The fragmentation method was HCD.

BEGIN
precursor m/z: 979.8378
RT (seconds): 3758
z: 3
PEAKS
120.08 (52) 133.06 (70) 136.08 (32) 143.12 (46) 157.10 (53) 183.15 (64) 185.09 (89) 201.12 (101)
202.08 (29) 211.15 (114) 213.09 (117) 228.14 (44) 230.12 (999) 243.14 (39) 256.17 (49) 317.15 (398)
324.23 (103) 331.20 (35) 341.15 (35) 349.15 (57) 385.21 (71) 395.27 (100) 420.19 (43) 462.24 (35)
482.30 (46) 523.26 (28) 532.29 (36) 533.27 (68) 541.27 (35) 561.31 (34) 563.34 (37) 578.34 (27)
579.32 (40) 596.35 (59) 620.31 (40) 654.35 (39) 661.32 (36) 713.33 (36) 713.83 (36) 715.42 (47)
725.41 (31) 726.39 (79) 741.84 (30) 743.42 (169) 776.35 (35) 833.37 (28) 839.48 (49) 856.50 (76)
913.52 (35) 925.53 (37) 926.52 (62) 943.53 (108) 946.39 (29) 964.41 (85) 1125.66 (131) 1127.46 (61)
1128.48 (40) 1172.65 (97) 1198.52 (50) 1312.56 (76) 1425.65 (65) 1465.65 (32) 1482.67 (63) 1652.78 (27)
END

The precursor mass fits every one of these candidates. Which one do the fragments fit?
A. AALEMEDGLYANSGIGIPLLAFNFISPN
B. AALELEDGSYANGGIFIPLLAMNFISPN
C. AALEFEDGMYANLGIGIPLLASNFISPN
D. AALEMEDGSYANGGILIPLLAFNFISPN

C, namely AALEFEDGMYANLGIGIPLLASNFISPN.

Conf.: very high
Explained peaks:
m/z 120.08: immonium F
m/z 133.06: y1
m/z 136.08: immonium Y
m/z 157.10: int SP-28
m/z 183.15: int IP-28
m/z 185.09: int SP
m/z 201.12: int IS
m/z 202.08: int SN
m/z 211.15: int IP
m/z 213.09: y2-17
m/z 228.14: int NL
m/z 230.12: y2
m/z 243.14: int LE
m/z 256.17: b3
m/z 317.15: y3
m/z 324.23: int IPL
m/z 349.15: int YAN
m/z 385.21: b4
m/z 395.27: int PLLA
m/z 420.19: int ASNF
m/z 462.24: int YANL
m/z 482.30: int PLLAS
m/z 532.29: b5
m/z 596.35: int PLLASN
m/z 661.32: b6
m/z 776.35: b7
m/z 833.37: b8
m/z 964.41: b9
m/z 1172.65: y11
m/z 1198.52: b11
m/z 1312.56: b12
m/z 1425.65: b13
m/z 1465.65: b14-17
m/z 1482.67: b14
m/z 1652.78: b16